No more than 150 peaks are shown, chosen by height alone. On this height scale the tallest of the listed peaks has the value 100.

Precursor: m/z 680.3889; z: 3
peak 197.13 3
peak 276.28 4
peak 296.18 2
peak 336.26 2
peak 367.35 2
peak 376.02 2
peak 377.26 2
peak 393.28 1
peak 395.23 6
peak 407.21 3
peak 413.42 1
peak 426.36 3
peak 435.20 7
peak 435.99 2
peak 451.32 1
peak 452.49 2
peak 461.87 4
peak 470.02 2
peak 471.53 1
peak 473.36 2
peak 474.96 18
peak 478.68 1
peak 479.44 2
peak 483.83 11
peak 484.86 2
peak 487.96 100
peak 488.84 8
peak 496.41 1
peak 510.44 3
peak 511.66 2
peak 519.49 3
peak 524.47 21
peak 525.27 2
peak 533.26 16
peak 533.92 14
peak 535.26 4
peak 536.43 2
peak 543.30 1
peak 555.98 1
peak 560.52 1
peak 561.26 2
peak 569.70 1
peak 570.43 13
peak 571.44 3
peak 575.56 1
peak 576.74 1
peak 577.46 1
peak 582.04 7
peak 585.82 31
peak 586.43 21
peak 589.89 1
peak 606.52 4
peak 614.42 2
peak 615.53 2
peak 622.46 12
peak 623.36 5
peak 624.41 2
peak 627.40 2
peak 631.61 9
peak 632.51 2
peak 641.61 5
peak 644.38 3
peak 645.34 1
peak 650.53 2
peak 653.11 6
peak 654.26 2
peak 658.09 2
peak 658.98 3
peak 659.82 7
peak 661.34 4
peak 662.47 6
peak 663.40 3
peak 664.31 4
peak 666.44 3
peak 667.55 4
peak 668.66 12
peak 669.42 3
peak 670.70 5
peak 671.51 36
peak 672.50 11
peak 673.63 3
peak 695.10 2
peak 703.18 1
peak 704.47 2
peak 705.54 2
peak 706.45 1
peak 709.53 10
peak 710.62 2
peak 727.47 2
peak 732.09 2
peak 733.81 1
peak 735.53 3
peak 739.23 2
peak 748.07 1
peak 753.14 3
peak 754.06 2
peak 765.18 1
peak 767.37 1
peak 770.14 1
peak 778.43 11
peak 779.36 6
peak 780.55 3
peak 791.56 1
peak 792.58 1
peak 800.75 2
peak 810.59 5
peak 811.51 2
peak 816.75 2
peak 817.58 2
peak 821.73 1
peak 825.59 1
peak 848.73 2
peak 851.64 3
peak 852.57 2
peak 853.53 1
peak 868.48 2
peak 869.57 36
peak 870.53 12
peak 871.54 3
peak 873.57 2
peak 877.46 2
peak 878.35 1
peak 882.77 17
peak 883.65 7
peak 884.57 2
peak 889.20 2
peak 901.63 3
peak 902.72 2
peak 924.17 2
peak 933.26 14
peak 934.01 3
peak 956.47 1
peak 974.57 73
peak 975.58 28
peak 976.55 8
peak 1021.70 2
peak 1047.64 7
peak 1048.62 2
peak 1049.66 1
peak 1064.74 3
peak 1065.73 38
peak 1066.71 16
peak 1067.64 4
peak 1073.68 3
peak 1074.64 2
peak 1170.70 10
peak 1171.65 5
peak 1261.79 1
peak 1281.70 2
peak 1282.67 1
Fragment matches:
276.28 → y2 +TR
407.21 → y3 +M
535.26 → y4 +Q
778.43 → y7 +VGS
974.57 → y9 +PV
487.96 → y9²⁺
1073.68 → y10 +V
1170.70 → y11 +P
585.82 → y11²⁺
735.53 → y14²⁺ +TPT
570.43 → b4
671.51 → b5 +T
869.57 → b7 +PT
483.83 → b8²⁺ +P
1065.73 → b9 +V
533.26 → b9²⁺
631.61 → b11²⁺ +PV
709.53 → b13²⁺ +VG
882.77 → b16²⁺ +SQM
933.26 → b17²⁺ +T
661.34 → y6-H2O
524.47 → b9-H2O²⁺
622.46 → y5 or b11-H2O²⁺
536.43 → y4+i
571.44 → b4+i
672.50 → b5+i
779.36 → y7+i
870.53 → b7+i
975.58 → y9+i
1066.71 → b9+i
1074.64 → y10+i
1171.65 → y11+i
Candidate: [TMT6plex]-GLAVTPTPVPVVGSQMTR, probability 0.99
Formula: C87[13C]4H156N23[15N]O26S
Intensity explained: 61%
Protein: Splicing factor U2AF 65 kDa subunit (U2AF2, P26368)
Taxon: Homo sapiens
Observed mass: 2038.145 Da
Residues whose order the peaks leave open: G1-V4, P6-T7, P10-V11, V12-G13

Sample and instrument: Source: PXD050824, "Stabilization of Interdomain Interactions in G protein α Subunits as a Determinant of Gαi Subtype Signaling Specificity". Taxon: Homo sapiens. Proximity-labeling proteomics compared the interaction partners of the closely related G protein subunits Gαi1 and Gαi2 to explain why Gαi1 engages targets such as PDZ-RhoGEF more strongly. Labeled proteins were digested on bead, multiplexed with TMT 11-plex and fractionated, so each run mixes all conditions. Digest: trypsin. For these measurements the instrument was Orbitrap Fusion and fragmentation was done by CID. MS2 resolution: low (0.5 m/z tolerance).